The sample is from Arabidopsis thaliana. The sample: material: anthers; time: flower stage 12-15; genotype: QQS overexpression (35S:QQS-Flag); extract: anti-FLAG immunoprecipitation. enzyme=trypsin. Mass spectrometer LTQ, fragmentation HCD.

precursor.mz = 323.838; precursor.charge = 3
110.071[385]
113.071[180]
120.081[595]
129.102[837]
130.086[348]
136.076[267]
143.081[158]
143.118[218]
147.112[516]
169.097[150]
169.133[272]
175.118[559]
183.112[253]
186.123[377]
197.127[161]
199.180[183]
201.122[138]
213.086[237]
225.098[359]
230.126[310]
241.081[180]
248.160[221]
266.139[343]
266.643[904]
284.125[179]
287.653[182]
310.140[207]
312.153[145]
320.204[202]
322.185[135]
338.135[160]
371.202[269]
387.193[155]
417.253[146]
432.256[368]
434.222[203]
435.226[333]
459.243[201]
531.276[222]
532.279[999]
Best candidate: PVDSSLSHK (confidence 0.90)
Chemical formula: C41H68N12O15; Explained intensity: 25%; Bond coverage: 4 of 8; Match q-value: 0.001; Precursor neutral mass: 968.492 Da; Order not fixed by the main ion series: P1-V2, S4-L6, S7-H8
Ions assigned: {"110.071": "imm H", "129.102": "y1-H2O", "130.086": "y1-NH3", "147.112": "y1", "169.133": "a2", "197.127": "b2", "312.153": "b3", "371.202": "y3", "387.193": "y7 2+"}